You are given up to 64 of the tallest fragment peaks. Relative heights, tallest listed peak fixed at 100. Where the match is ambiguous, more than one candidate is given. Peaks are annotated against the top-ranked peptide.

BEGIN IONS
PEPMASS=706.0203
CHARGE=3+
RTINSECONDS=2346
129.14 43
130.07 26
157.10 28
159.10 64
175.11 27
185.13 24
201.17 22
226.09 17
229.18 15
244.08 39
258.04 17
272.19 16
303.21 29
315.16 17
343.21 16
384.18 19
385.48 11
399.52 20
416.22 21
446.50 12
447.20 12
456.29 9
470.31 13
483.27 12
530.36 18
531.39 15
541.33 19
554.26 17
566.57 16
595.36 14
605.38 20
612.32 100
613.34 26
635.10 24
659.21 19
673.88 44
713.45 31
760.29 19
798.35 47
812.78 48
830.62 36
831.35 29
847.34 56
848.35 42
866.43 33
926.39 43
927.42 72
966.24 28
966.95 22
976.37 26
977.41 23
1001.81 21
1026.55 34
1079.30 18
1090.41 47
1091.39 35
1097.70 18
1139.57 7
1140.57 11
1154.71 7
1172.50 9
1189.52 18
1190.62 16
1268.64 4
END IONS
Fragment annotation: 175.11: y1+; 303.21: y3+; 416.22: y4+; 530.36: y5+; 659.21: y6+; 760.29: y7+; 847.34: y8+; 976.37: y9+; 1090.41: y10+; 1189.52: y11+; 595.36: y11++; 470.31: b4+; 541.33: b5+; 612.32: b6+; 798.35: b7+; 927.42: b8+; 1026.55: b9+; 1140.57: b10+; 157.10: y1-H2O+; 229.18: y2-NH3+; 1172.50: y11-NH3+; 129.14: a1+; 159.10: immonium W; 613.34: b6+ M+1; 1091.39: y10+ M+1; 1190.62: y11+ M+1
Possible sequences: {"RIAEAAWQ[+0.9840]VNESTENIGAR": "90%", "RIAEAAWQVN[+0.9840]ESTENIGAR": "5%"}
Positional isomers that this scan does not fully resolve.
Calculated mass: 2115.0345 Da; Intensity explained: 50%

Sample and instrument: The proteins were cleaved with trypsin. Setup: Orbitrap Fusion, HCD. Expect fragment mass errors of up to 0.5 m/z.